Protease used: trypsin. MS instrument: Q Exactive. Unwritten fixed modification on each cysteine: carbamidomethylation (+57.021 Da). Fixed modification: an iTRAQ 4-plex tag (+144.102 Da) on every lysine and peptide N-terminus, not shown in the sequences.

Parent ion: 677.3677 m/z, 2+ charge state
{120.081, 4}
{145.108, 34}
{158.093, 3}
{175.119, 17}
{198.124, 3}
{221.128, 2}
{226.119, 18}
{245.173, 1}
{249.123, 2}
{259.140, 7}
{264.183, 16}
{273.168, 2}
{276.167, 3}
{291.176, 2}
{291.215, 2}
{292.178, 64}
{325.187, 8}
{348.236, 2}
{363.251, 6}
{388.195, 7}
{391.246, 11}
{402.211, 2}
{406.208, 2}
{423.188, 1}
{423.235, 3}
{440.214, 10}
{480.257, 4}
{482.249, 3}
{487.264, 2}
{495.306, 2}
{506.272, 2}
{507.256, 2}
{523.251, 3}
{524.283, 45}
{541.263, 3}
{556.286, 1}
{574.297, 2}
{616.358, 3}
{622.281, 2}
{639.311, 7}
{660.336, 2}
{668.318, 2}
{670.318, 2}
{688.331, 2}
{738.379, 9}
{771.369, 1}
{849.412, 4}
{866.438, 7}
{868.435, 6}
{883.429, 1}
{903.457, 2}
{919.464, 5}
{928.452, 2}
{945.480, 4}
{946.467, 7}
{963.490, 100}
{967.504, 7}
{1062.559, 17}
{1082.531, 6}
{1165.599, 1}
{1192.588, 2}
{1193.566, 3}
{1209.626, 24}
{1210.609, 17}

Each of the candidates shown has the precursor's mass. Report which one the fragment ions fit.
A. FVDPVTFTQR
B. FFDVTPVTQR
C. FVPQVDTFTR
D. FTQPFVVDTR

Selected: C, FVPQVDTFTR. The b and y ion matches total 7 for A, 3 for B, 13 for C and 4 for D.

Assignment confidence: 99%
Peak identities: 175.119 -> y1 | 276.167 -> y2 | 423.235 -> y3 | 524.283 -> y4 | 639.311 -> y5 | 738.379 -> y6 | 866.438 -> y7 | 963.490 -> y8 | 482.249 -> y8^2+ | 1062.559 -> y9 | 292.178 -> b1 | 391.246 -> b2 | 616.358 -> b4 | 158.093 -> y1-17 | 259.140 -> y2-17 | 406.208 -> y3-17 | 506.272 -> y4-18 | 507.256 -> y4-17 | 622.281 -> y5-17 | 849.412 -> y7-17 | 945.480 -> y8-18 | 946.467 -> y8-17 | 264.183 -> a1 | 363.251 -> a2 | 198.124 -> int. PQ-28 | 221.128 -> int. TF-28 | 226.119 -> int. PQ | 249.123 -> int. TF | 325.187 -> int. VPQ | 440.214 -> int. PQVD | 541.263 -> int. PQVDT | 688.331 -> int. PQVDTF | 120.081 -> immonium F | 145.108 -> tag ion